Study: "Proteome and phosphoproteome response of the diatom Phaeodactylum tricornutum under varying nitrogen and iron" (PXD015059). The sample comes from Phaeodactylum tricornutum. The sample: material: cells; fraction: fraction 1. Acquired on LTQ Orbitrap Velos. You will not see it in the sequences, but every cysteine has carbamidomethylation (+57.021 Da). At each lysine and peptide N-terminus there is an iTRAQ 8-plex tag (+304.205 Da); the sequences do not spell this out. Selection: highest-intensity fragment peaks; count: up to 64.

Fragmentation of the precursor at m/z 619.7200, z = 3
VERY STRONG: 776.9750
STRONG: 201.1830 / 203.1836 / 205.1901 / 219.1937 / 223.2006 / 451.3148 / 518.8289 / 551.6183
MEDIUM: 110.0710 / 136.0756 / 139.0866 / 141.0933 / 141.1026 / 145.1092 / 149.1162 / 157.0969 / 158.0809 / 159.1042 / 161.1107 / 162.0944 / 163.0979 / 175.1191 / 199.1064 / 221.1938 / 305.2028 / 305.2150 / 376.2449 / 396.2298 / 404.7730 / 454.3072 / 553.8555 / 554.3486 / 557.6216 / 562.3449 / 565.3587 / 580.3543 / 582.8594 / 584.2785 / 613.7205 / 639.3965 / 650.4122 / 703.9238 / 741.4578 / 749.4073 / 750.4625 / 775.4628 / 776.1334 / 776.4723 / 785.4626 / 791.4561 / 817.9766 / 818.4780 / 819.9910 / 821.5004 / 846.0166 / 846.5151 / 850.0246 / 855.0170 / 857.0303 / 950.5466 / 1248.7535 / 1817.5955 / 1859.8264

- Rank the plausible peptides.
  #1 AKVEAGIEK	high

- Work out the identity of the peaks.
  y1	451.3148
y2	580.3543
y4	750.4625
y5	821.5004
y6	950.5466
y8^2	741.4578
b1	376.2449
b2^2	404.7730
b3^2	454.3072
b4^2	518.8289
b5^2	554.3486
b6^2	582.8594
b7^2	639.3965
b8^2	703.9238
y2-18	562.3449
p-18^3	613.7205
whole tag	305.2150